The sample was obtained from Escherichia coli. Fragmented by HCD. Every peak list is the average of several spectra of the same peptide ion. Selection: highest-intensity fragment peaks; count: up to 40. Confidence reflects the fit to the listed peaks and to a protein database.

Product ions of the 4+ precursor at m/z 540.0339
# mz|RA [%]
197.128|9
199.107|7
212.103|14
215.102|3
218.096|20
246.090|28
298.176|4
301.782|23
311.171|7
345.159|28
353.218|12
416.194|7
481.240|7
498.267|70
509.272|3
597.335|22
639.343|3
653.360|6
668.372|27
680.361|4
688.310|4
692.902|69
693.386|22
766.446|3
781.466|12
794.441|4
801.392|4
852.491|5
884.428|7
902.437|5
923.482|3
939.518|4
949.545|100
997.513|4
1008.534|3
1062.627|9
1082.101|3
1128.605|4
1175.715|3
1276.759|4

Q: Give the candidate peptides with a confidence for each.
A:
1) NMVAAGSGIT(ph)LLPALAVPPER: fairly confident
2) NMVAAGS(ph)GITLLPALAVPPER: doubtful

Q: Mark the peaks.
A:
197.128,int. VP
218.096,a2
246.090,b2
345.159,b3
353.218,int. PALA
416.194,b4
481.240,y4-NH3
498.267,y4
597.335,y5
668.372,y6
688.310,b8
801.392,b9
852.491,y8
884.428,b10-H3PO4
949.545,y9
997.513,b11-H3PO4
1062.627,y10
1175.715,y11